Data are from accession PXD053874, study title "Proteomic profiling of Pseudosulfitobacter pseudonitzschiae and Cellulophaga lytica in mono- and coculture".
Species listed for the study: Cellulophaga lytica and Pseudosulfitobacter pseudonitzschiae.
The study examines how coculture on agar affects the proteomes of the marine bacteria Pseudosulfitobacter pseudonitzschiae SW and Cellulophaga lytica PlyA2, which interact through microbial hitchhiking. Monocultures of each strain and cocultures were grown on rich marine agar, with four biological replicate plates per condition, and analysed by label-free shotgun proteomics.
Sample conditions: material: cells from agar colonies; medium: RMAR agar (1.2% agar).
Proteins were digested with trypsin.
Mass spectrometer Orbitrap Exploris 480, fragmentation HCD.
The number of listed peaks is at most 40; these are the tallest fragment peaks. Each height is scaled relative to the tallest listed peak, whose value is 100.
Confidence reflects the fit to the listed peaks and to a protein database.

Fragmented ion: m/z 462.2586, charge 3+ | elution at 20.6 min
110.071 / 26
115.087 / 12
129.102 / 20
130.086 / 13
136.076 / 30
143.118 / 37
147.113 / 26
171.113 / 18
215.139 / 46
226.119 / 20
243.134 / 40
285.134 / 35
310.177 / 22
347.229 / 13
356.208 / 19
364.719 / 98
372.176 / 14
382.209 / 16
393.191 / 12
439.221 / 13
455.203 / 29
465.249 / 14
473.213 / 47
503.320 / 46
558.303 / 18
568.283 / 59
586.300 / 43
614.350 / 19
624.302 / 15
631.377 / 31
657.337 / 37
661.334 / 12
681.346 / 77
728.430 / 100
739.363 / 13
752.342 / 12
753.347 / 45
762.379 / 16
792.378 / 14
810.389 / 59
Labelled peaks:
- immonium H, 110.071
- y1-H2O, 129.102
- y1-NH3, 130.086
- y1, 147.113
- y4-NH3^2, 215.139
- internal-PQ, 226.119
- b2, 285.134
- y3, 347.229
- y7-NH3^2, 356.208
- y7^2, 364.719
- internal-PQGV, 382.209
- b4-H2O, 455.203
- b4, 473.213
- y5, 503.320
- a5, 558.303
- b5-H2O, 568.283
- b5, 586.300
- y6-NH3, 614.350
- y6, 631.377
- b6, 657.337
- y7, 728.430
Plausible peptides:
1) HFTSIAPQGVTVK | 0.99
Modifications: none | Molecular formula: C63H101N17O18 | Explained intensity: 62% | Taxon: Cellulophaga lytica | Order not shown by the fragments: H1-F2, T3-S4, G9-V10, T11-V12